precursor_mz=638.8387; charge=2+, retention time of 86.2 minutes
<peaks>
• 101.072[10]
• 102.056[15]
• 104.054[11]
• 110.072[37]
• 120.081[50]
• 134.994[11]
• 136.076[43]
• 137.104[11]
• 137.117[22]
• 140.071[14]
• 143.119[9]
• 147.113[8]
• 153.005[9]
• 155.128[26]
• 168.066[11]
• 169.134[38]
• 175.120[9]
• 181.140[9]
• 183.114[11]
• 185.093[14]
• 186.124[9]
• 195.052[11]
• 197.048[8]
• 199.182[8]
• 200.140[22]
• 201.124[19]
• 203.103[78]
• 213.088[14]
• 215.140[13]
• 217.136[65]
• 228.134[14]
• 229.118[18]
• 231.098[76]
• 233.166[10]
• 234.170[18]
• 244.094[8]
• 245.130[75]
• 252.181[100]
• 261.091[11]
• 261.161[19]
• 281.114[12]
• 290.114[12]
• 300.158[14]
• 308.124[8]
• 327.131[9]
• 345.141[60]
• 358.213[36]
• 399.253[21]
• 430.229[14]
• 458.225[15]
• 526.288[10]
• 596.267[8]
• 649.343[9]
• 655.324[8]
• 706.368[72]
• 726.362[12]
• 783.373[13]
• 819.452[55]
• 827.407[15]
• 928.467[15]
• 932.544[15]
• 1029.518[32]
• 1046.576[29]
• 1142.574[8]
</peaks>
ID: TENLLGSYFPK[Label:13C(6)15N(2)] (0.99)
Modified residues: a heavy SILAC label on K11 | Monoisotopic mass: 1275.6591 Da | Precursor mass error: +3.0 ppm | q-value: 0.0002 | Source protein: Proteasome activator complex subunit 1 (PSME1, Q06323) | Organism: Homo sapiens | Neutral mass: 1275.663 Da | Residues the ladder does not order: T1-E2, S7-Y8
Peak assignments:
immonium E 102.056
immonium F 120.081
immonium Y 136.076
y1-H2O 137.117
y1 155.128
internal NL-CO 200.140
a2 203.103
b2-H2O 213.088
internal FP-CO 217.136
internal NL 228.134
b2 231.098
y2-H2O 234.170
internal EN 244.094
internal FP 245.130
y2 252.181
internal GSY-H2O 290.114
internal GSY 308.124
b3-H2O 327.131
b3 345.141
y3 399.253
a4 430.229
b4 458.225
y5 649.343
y6 706.368
y7 819.452
y8 932.544
y9 1046.576

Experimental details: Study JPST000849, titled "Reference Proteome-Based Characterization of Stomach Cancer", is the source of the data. Sample source (organism): Homo sapiens. The sample: strain: SNU-16; material: cells; health: stomach cancer; fraction: fraction 6. The sample was digested using trypsin. Spectra from Q Exactive, fragmentation method HCD.